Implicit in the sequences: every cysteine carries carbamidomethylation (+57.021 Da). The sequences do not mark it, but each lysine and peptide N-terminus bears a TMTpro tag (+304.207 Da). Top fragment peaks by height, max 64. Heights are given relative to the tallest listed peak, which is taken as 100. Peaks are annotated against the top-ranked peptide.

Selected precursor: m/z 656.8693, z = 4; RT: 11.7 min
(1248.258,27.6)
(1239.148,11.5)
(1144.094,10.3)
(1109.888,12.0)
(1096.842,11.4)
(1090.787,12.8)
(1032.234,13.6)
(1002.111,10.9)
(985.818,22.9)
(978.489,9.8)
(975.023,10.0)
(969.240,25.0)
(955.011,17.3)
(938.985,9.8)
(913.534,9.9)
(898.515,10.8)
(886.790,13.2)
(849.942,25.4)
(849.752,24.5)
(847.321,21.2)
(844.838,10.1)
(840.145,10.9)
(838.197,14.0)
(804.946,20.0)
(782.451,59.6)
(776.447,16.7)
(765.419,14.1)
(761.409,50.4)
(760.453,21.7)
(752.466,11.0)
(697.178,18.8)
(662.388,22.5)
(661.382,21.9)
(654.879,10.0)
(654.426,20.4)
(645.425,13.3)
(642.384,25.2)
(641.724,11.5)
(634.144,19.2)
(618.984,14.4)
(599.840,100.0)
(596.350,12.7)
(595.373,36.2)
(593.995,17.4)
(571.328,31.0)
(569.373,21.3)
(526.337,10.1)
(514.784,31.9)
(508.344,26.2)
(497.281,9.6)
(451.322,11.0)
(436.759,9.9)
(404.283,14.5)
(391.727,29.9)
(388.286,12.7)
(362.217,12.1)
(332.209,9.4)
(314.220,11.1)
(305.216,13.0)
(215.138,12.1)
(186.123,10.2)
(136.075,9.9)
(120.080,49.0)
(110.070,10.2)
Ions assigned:
451.322: y1
508.344: y2
595.373: y3
362.217: y4++
404.283: b1
654.426: b3
514.784: b7++
571.328: b8++
599.840: b9++
804.946: b13-H2O++
110.070: immonium H
120.080: immonium F
305.216: tag ion
First choice: VHLSTGELGIIDSAFGQSGK
Posterior probability: 90%
Modified residues: only the fixed ones | Elemental formula: C104[13C]14H192N26[15N]4O36 | Calculated monoisotopic mass: 2623.4467 Da | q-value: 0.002 | Protein's organism: Homo sapiens | Precursor neutral mass: 2623.448 Da

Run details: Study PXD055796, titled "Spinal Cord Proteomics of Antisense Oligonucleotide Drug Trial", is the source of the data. Taxonomy: Homo sapiens. Recorded for this sample: run type: fraction series; material: spinal cord tissue; extract: high-pH reversed-phase peptide fraction; fraction: 06. The proteins were cleaved with trypsin. Fragmentation was carried out by HCD, with Orbitrap Astral as the instrument.